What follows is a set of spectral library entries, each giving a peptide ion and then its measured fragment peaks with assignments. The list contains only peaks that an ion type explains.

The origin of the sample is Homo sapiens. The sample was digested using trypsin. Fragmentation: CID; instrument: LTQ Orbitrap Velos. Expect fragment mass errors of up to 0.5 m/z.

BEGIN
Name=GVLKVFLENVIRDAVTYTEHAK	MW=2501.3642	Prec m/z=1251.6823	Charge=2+
(585.38, 18.5%) "y5+"
(748.41, 20.1%) "y6+"
(831.29, 13.3%) "y7-H2O+"
(849.38, 36.1%) "y7+"
(850.55, 10.0%) "y7+ isotope"
(948.58, 10.9%) "y8+"
(1019.45, 37.6%) "y9+"
(1020.43, 12.9%) "y9+ isotope"
(1053.10, 21.0%) "y18++"
(1117.30, 16.5%) "y19++"
(1143.01, 47.2%) "b20++"
(1178.75, 100.0%) "b21++"
(1290.54, 15.0%) "y11+"
(1368.91, 32.0%) "b12+"
(1403.76, 13.2%) "y12+"
(1483.82, 63.4%) "b13+"
(1484.82, 36.9%) "b13+ isotope"
(1554.85, 20.3%) "b14+"
(1555.75, 10.9%) "b14+ isotope"
(1616.71, 16.5%) "y14+"
(1625.98, 13.2%) "a15+"
(1653.94, 76.0%) "b15+"
(1654.94, 48.7%) "b15+ isotope"
(1736.94, 14.9%) "b16-H2O+"
(1745.88, 11.3%) "y15+"
(1755.01, 16.5%) "b16+"
(1859.01, 10.4%) "y16+"
END
Posterior probability: 99%

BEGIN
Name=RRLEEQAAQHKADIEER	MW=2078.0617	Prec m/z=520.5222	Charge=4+
(304.25, 23.1%) "y2+"
(342.70, 8.8%) "b5++"
(430.89, 19.3%) "y7++"
(450.10, 100.0%) "b11+++"
(473.93, 51.4%) "b12+++"
(477.98, 14.9%) "b8++"
(542.02, 62.7%) "b9++"
(546.25, 17.1%) "y4+"
(592.78, 43.3%) "b15+++"
(610.52, 74.9%) "b10++"
(634.54, 4.8%) "y11++"
(661.38, 22.7%) "y5+"
(662.34, 9.5%) "y5+ isotope"
(732.36, 68.1%) "y6+"
(733.40, 25.4%) "y6+ isotope"
(767.53, 6.4%) "b13++"
(860.51, 5.5%) "y7+"
END
Posterior probability: 99%